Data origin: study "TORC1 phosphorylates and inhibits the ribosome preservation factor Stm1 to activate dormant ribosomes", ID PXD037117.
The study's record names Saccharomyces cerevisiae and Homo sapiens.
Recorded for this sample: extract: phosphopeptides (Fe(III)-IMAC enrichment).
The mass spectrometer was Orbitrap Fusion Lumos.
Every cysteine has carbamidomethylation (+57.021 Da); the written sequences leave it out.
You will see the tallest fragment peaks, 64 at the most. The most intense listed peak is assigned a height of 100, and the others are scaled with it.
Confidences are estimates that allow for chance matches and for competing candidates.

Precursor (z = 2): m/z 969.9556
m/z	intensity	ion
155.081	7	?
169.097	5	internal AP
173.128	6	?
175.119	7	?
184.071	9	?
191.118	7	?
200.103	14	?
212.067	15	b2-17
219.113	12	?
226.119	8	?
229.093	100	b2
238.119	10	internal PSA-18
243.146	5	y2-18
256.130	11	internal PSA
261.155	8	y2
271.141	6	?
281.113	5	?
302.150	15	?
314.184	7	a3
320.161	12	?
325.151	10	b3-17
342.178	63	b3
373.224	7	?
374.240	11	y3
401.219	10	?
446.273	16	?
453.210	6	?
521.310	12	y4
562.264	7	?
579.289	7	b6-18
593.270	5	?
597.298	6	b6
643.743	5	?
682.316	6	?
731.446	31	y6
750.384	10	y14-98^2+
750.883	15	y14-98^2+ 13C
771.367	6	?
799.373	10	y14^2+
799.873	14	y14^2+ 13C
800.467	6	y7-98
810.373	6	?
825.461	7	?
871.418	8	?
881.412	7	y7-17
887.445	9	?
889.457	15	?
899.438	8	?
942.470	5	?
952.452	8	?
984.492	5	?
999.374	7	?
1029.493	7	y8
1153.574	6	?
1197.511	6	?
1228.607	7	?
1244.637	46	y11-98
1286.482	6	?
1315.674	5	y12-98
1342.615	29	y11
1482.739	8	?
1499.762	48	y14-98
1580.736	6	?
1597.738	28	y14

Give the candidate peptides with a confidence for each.
NNLPSAPSEMS(+79.97)PLFLNK
Estimated confidence: firm, 98%

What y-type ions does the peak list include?
y2, y3, y4, y6, y8, y11 and y14.